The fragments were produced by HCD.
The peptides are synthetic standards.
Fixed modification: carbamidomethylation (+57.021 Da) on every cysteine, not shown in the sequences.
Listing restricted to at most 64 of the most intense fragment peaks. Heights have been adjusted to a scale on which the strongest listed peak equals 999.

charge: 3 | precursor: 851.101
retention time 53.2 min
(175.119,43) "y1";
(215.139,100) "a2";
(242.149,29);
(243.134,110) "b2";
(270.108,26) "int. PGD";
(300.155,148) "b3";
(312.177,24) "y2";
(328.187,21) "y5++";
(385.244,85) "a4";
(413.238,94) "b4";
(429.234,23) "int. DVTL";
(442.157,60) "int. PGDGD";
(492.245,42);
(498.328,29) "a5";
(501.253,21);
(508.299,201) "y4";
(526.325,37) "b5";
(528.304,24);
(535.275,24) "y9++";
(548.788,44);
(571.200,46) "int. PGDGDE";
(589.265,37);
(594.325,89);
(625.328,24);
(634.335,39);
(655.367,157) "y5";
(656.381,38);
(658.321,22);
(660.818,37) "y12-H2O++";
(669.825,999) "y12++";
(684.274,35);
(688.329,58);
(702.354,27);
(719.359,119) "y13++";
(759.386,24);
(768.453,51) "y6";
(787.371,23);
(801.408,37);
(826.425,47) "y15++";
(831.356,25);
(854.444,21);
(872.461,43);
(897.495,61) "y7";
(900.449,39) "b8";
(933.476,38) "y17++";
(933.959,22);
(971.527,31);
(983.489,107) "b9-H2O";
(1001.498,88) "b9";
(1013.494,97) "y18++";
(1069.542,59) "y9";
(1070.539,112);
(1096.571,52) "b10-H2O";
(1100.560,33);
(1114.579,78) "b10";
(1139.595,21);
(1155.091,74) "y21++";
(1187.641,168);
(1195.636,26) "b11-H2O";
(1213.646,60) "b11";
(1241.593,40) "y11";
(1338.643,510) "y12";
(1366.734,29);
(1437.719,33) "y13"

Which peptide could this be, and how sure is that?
{"IEGLLCDVTLVPGDGDEIFPVHR": "99%"}

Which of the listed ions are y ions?
y1, y2, y4, y5, y6, y7, y9, y11, y12, y13, y15, y17, y18 and y21.

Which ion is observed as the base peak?
The identity of the m/z 669.825 peak is y12++: the last 12 residues (PGDGDEIFPVHR), charge 2+.

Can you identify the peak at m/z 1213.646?
m/z 1213.646 is assigned as b11, that is, the first 11 residues (IEGLLCDVTLV), charge 1+.